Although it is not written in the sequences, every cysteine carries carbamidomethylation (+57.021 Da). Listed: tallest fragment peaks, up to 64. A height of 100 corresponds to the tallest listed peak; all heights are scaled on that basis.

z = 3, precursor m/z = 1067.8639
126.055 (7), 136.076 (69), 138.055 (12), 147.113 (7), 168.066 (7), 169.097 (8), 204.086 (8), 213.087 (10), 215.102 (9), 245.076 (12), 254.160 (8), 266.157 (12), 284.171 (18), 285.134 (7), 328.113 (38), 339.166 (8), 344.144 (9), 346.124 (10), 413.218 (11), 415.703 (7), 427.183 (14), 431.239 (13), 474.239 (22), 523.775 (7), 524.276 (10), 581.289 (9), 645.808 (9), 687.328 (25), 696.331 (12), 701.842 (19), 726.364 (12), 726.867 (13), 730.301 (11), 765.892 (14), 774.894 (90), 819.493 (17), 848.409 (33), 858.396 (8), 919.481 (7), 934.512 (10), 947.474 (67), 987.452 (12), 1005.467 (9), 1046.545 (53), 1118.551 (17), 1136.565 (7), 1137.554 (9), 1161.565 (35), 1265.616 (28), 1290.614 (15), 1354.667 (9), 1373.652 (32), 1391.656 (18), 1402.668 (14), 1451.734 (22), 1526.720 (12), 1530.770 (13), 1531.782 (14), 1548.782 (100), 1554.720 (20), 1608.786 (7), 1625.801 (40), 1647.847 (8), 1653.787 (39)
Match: RPCFSSLVVDETYVPPAFSDDKFIFHK
Posterior probability: 0.99
Also possible: nothing close
Mods: only the fixed ones
Molecular formula: C149H217N35O42S
Monoisotopic mass: 3200.5641 Da
Precursor mass error: +1.8 ppm
Intensity explained: 86%
Observed mass: 3200.570 Da
Residues whose order the peaks leave open: R1-P2, C3-L7, A17-F18, S19-D20, K22-I24
Assignments:
  147.113 y1 +K
  284.171 y2 +H
  431.239 y3 +F
  819.493 y6 +KFI
  934.512 y7 +D
  1136.565 y9 +SD
  1354.667 y11 +AF
  1451.734 y12 +P
  726.364 y12^2+
  1548.782 y13 +P
  774.894 y13^2+
  1647.847 y14 +V
  254.160 b2 +RP
  848.409 b7
  947.474 b8 +V
  474.239 b8^2+
  1046.545 b9 +V
  523.775 b9^2+
  1161.565 b10 +D
  581.289 b10^2+
  1290.614 b11 +E
  645.808 b11^2+
  1391.656 b12 +T
  696.331 b12^2+
  1554.720 b13 +Y
  1653.787 b14 +V
  1118.551 y9-H2O
  1265.616 y10-H2O
  1530.770 y13-H2O
  765.892 y13-H2O^2+
  415.703 b7-H2O^2+
  1373.652 b12-H2O
  687.328 b12-H2O^2+
  919.481 a8
  1526.720 a13
  1625.801 a14
  169.097 int(PA)
  215.102 int(VD)
  245.076 int(DE)
  285.134 int(FH)
  328.113 int(DET-H2O)
  344.144 int(VDE)
  346.124 int(DET)
  413.218 int(PPAF)
  136.076 Imm-Y
  726.867 y12^2+ iso1
  1531.782 y13-H2O iso1

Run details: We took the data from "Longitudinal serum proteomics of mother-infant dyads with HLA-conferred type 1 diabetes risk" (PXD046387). Material from Homo sapiens was analysed. Experimental condition: material: cord blood serum; clinical group: HLA-conferred type 1 diabetes risk; time: birth. The protein sample was treated with trypsin for digestion. Precursors were fragmented using HCD; instrument: Q Exactive HF.